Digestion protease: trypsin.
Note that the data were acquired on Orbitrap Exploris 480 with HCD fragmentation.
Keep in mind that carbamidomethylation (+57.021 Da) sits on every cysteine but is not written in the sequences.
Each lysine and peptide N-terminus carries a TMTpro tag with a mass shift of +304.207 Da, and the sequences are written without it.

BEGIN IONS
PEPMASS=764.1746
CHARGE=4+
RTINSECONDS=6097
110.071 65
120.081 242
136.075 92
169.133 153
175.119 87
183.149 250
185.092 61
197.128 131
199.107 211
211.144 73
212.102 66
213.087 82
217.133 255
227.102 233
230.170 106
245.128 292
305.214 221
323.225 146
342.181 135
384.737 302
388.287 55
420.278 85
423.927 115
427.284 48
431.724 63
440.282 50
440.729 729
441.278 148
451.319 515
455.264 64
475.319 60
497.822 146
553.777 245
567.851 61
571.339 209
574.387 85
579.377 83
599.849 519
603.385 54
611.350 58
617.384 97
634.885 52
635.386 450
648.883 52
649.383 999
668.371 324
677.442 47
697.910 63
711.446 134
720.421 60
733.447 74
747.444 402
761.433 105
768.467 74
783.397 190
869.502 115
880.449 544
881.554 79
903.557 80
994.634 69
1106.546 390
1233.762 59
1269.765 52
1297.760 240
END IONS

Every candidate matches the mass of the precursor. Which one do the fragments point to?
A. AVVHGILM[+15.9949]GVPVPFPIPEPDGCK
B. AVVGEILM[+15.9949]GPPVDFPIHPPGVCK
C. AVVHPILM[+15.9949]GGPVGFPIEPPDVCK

Choice A, AVVHGILM[+15.9949]GVPVPFPIPEPDGCK. Matched b and y fragment ions: 24 for A, 4 for B and 5 for C.

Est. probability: 99%
Ion assignments:
  110.071 imm(H)
  120.081 imm(F)
  169.133 internal VP-28
  183.149 internal PI-28
  185.092 internal PD-28
  197.128 internal VP
  199.107 internal PE-28
  211.144 internal PI
  213.087 internal PD
  217.133 internal PF-28
  227.102 internal PE
  245.128 internal PF
  305.214 cleaved tag
  342.181 internal PFP
  384.737 b5(2+)
  431.724 y5-18(2+)
  440.729 y5(2+)
  441.278 b6(2+)
  451.319 y1
  455.264 internal PFPI
  475.319 b2
  497.822 b7(2+)
  553.777 y7(2+)
  571.339 b8(2+)
  574.387 b3
  599.849 b9(2+)
  611.350 y2
  649.383 b10(2+)
  668.371 y3
  697.910 b11(2+)
  711.446 b4
  747.444 b12(2+)
  768.467 b5
  783.397 y4
  869.502 b14(2+)
  880.449 y5
  881.554 b6
  994.634 b7
  1106.546 y7
  1233.762 b10-64
  1269.765 a10
  1297.760 b10